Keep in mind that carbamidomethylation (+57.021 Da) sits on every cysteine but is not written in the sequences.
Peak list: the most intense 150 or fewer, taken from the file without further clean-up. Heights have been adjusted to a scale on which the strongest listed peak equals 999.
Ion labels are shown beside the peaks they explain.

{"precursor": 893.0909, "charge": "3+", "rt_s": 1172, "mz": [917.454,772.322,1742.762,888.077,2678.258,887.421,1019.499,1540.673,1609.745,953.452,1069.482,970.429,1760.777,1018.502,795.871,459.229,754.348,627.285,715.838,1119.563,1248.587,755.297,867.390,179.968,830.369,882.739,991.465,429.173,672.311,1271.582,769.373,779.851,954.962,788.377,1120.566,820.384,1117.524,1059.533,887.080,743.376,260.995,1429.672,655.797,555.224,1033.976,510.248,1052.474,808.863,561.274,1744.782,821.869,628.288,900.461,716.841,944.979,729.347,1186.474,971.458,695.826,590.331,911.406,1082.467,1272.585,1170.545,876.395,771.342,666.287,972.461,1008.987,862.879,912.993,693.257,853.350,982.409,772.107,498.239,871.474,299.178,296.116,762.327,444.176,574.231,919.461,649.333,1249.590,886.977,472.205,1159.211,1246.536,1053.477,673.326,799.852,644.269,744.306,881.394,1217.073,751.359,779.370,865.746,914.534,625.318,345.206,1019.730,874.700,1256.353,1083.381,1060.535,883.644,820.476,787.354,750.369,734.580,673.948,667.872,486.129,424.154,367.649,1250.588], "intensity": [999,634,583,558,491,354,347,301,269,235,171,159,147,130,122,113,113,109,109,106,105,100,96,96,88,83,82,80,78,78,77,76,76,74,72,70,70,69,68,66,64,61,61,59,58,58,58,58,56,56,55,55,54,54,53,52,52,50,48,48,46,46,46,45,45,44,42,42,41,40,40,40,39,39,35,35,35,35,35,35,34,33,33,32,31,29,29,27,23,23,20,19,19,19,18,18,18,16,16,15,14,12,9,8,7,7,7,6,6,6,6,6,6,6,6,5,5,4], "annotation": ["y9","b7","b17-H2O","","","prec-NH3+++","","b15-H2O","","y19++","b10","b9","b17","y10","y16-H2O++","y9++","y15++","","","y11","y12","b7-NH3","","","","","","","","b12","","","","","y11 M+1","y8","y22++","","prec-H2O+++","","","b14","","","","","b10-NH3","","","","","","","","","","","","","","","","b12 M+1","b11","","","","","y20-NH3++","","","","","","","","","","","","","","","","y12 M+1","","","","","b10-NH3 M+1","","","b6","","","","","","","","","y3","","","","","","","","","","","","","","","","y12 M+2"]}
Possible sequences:
  PMTNAEQPTVTTGTETTPADTTSTPK: 90%
Modifications: none
Formula: C110H181N29O46S
Source protein: AMP-activated protein kinase glycogen-binding domain-containing protein (PDIGIT_LOCUS15635, A0A9W4USU9)
Position in protein: 782-807

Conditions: organism=Periconia digitata. Recorded for this sample: strain: Y3 (CNCM I-4278); material: mycelium. Digestion: trypsin. The mass spectrometer used for acquisition was timsTOF Pro.